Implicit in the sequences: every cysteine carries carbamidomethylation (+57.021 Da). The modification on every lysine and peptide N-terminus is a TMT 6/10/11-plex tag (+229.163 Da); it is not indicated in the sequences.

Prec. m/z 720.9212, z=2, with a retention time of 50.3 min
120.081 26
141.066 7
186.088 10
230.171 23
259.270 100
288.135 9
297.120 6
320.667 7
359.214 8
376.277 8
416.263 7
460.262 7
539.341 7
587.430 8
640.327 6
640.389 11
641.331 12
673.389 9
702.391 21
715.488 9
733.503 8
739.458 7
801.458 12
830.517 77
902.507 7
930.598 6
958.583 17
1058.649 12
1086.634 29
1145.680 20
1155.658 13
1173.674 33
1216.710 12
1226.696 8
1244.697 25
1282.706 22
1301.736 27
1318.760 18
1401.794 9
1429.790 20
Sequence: ETLEVTYK [fairly high, 90%]
Elemental formula: C60[13C]8H111N11[15N]2O20
Precursor error: +0.1 ppm
Cleavages seen: 6 of 7
Source protein: UvrABC system protein A (uvrA, O34863)
Residues: 772-779
Organism: Bacillus subtilis
Precursor neutral mass: 1439.828 Da
Residues whose order the peaks leave open: L3-E4
Assigned peaks:
230.171: intact tag
359.214: b1
376.277: y1
460.262: b2
539.341: y2
640.389: y3
702.391: b4
739.458: y4
801.458: b5
902.507: b6

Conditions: The sample was obtained from Bacillus subtilis PY79. The protease used was trypsin. Data acquired on Orbitrap Fusion.